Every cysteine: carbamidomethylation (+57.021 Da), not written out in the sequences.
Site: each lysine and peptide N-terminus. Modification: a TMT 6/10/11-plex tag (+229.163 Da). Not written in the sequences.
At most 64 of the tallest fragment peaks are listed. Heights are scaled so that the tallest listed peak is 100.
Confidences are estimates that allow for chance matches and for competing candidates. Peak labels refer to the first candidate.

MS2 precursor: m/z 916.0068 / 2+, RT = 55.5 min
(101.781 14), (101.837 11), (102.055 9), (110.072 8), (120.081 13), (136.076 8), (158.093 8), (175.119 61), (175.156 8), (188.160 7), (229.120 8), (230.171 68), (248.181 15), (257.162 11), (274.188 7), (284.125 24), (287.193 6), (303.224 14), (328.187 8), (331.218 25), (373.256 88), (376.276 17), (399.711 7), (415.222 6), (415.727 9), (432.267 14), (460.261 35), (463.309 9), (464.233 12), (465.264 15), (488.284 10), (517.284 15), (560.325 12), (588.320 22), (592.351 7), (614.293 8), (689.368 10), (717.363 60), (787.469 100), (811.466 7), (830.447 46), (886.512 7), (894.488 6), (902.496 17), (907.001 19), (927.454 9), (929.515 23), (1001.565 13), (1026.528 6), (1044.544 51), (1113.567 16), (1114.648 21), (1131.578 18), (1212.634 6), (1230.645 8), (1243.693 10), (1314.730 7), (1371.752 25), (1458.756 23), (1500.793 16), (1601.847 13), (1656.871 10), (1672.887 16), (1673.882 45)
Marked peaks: y1+ +R = 175.12; y2+ +V = 274.19; y3+ +V = 373.26; y4+ +D = 488.28; y7+ +SVL = 787.47; y8+ +D = 902.50; y9+ +V = 1001.57; y10+ +L = 1114.65; y11+ +E = 1243.69; y12+ +A = 1314.73; y13+ +G = 1371.75; y14+ +E = 1500.79; b1+ +T = 331.22; b2+ +E = 460.26; b3+ +G = 517.28; b4+ +A = 588.32; b5+ +E = 717.36; b6+ +L = 830.45; b7+ +V = 929.52; b8+ +D = 1044.54; b9+ +S = 1131.58; b10+ +V = 1230.65; b12+ +LD = 1458.76; y1-NH3+ = 158.09; y2-NH3+ = 257.16; b8-H2O+ = 1026.53; b9-H2O+ = 1113.57; b10-H2O+ = 1212.63; a1+ = 303.22; a2+ = 432.27; a4+ = 560.33; a5+ = 689.37; precursor-H2O++ = 907.00; internal-LD = 229.12; internal-LVD = 328.19; internal-LVDS = 415.22; E immonium = 102.06; cleaved tag = 230.17
Ranked matches:
* TEGAELVDSVLDVVR - 99%
Mods: only the fixed ones
Theoretical neutral mass: 1829.9937 Da
Neutral mass: 1829.999 Da
Cleavage: one end was not made by the enzyme
Stretches of unproven order: none

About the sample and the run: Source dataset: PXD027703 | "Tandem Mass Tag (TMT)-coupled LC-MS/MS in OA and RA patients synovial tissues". Sample from Homo sapiens. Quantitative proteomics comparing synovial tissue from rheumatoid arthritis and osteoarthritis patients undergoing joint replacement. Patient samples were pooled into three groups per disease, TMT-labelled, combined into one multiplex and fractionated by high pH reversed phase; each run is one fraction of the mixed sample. Protein cleavage by trypsin. Measured on Q Exactive (HCD).